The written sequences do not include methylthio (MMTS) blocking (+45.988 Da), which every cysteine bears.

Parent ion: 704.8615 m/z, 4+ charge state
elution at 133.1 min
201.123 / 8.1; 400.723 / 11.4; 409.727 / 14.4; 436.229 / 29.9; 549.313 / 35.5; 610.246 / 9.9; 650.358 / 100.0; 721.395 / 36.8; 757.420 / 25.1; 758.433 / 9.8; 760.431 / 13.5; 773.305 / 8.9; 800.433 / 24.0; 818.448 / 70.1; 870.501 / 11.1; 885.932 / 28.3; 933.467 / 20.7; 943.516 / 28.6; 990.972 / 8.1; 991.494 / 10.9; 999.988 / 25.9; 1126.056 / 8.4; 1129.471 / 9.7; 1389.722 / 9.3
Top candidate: RKTLEEINELYHDEIDPATLNFR (90%)
Elemental formula: C124H194N34O41
Theoretical neutral mass: 2815.4141 Da
Mass error: +1.0 ppm
Share of listed intensity explained: 79%
Backbone bonds with an ion: 10 of 22
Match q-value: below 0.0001
Taxon: Saccharomyces cerevisiae
Neutral mass: 2815.417 Da
Residues whose order the peaks leave open: R1-E6, N8-Y11, H12-E14, N21-R23
Peak annotations: 650.358 = y5, 818.448 = y7, 721.395 = y6, 549.313 = y4, 436.229 = y3, 885.932 = b14++, 999.988 = b16++, 757.420 = b6, 800.433 = y7-H2O, 933.467 = y8, 409.727 = y7++, 400.723 = y7-H2O++, 870.501 = b7, 1389.722 = b11

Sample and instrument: The sample derives from Saccharomyces cerevisiae. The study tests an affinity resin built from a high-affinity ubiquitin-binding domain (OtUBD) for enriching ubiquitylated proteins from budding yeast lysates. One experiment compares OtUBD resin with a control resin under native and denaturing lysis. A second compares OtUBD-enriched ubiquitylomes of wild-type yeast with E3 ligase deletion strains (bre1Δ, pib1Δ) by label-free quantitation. Sample conditions: material: whole cell lysate, affinity pulldown eluate; medium: YPD; time: mid-exponential phase. Peptides were produced with trypsin as the protease. What were the spectra measured on? Q Exactive.